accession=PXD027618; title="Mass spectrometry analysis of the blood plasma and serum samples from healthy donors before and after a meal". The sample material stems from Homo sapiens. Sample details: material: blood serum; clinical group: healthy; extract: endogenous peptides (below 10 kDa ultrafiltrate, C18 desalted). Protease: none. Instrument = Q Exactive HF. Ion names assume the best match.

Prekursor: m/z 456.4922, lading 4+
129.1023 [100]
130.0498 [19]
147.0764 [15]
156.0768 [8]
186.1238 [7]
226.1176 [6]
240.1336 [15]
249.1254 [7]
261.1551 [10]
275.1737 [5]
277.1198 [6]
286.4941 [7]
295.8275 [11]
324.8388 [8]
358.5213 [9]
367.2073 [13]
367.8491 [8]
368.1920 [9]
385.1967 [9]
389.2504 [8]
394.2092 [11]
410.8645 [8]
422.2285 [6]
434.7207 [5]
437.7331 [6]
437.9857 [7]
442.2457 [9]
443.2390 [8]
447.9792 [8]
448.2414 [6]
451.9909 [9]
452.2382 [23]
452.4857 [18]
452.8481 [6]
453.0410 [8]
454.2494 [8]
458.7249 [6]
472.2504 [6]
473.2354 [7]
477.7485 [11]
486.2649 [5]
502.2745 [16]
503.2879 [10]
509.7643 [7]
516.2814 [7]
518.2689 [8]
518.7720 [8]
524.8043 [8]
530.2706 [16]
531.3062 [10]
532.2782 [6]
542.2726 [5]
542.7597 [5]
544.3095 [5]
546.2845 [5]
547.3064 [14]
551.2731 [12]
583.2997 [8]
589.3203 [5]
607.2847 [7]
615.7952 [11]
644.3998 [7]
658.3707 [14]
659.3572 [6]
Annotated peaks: 261.1551 (y3 +GKG); 389.2504 (y4 +K); 503.2879 (y5 +N); 454.2494 (y8^2 +FEK); 518.7720 (y9^2 +E); 583.2997 (y10^2 +E); 367.2073 (b3 +[-17.0265]-QVR); 530.2706 (b4 +Y); 658.3707 (b5 +K); 394.2092 (b6^2 +E); 458.7249 (b7^2 +E); 186.1238 (y2-18); 486.2649 (y5-17); 509.7643 (y9-18^2); 385.1967 (b6-18^2); 502.2745 (a4); 451.9909 (parent-18^4); 452.2382 (parent-17^4); 452.4857 (parent-17^4 13C)
What it could be: {"[-17.0265]-QVRYKEEFEKNKGKG": "confident, 99%"}
Modifications: cyclisation to pyroglutamate on the N-terminus; Formula: C81H127N23O25; Matched intensity: 31%; Species: Homo sapiens; Precursor neutral mass: 1821.940 Da; Order not shown by the fragments: Q1-R3, F8-K10, G13-G15